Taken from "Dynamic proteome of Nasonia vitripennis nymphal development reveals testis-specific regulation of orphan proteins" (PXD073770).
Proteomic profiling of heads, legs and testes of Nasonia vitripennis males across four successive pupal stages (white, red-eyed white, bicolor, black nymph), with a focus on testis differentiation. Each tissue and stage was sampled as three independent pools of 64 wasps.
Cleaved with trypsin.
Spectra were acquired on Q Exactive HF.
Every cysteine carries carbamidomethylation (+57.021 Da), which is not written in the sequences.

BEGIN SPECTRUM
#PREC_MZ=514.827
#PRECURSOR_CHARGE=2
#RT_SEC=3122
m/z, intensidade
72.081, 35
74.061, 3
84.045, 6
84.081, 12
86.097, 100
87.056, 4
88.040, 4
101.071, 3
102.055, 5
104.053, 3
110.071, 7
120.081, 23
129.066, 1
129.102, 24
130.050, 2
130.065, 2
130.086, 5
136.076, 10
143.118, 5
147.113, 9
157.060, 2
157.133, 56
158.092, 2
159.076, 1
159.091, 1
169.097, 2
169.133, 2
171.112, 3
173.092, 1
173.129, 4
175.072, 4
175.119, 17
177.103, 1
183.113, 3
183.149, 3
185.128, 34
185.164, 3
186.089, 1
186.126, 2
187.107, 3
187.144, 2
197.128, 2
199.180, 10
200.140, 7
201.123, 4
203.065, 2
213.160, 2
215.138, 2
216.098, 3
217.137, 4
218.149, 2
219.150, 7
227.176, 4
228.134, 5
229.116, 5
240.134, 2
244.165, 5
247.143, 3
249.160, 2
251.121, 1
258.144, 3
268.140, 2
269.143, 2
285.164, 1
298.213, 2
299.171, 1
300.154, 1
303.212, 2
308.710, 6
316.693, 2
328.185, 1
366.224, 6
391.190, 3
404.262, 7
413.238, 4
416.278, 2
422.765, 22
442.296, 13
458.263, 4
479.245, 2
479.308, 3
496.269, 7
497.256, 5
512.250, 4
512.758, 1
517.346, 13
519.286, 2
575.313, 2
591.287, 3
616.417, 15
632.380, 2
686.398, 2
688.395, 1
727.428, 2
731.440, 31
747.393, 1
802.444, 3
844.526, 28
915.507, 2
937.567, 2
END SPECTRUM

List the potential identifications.
* AIIDVLTKR | 99%

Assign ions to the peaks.
y1 175.119, y2 303.212, y3 404.262, y4 517.346, y5 616.417, y5²⁺ 308.710, y6 731.440, y6²⁺ 366.224, y7 844.526, y7²⁺ 422.765, y8²⁺ 479.308, b2 185.128, b3 298.213, b4 413.238, y1-NH3 158.092, a2 157.133, int. VL-CO 185.164, int. LT-CO 187.144, int. LT-H2O 197.128, int. II-CO 199.180, int. ID-CO 201.123, int. VL 213.160, int. LT 215.138, int. II 227.176, int. ID 229.116, int. IDV 328.185, V immonium 72.081, T immonium 74.061, K-NH3 immonium 84.081, L/I immonium 86.097, D immonium 88.040

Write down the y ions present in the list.
y1, y2, y3, y4, y5, y6, y7 and y8.

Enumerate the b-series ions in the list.
b2, b3 and b4.

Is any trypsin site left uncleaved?
Missed after K8; count 1.

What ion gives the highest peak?
The ion observed at m/z 86.097 is L/I immonium. It represents the immonium ion of leucine or isoleucine.